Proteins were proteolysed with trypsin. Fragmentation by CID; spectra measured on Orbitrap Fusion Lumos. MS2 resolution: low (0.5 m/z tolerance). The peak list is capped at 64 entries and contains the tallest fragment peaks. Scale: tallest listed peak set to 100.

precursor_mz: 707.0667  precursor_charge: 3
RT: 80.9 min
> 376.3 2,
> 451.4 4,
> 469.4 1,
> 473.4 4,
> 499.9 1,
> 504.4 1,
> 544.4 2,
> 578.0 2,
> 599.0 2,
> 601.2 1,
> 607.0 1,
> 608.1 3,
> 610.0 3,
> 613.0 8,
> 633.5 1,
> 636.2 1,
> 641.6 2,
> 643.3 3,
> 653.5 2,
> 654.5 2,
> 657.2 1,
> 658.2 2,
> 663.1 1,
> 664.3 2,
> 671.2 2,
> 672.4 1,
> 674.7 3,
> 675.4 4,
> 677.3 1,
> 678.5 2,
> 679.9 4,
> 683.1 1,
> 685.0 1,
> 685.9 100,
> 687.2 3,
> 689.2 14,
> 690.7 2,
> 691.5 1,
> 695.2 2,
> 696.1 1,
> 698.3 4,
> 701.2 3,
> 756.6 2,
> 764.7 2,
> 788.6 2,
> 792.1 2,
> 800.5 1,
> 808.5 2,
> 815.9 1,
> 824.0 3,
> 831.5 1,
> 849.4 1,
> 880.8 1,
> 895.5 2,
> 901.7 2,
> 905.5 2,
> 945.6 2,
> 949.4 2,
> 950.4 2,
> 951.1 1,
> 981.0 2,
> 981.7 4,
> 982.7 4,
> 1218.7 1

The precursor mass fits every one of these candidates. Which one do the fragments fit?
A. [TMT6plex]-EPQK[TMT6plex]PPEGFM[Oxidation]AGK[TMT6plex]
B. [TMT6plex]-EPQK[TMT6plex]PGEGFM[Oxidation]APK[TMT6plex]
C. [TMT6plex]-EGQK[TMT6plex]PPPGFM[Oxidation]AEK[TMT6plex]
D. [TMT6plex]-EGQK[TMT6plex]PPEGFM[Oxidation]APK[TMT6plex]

(D)
Count of matched b and y ions: 4 for A, 10 for B, 9 for C and 15 for D.

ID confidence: 99%
Ion assignments: [(613.0, "b7++"), (451.4, "b4++"), (473.4, "y2+"), (701.2, "parent-H2O+++"), (610.0, "y9++"), (824.0, "b11++")]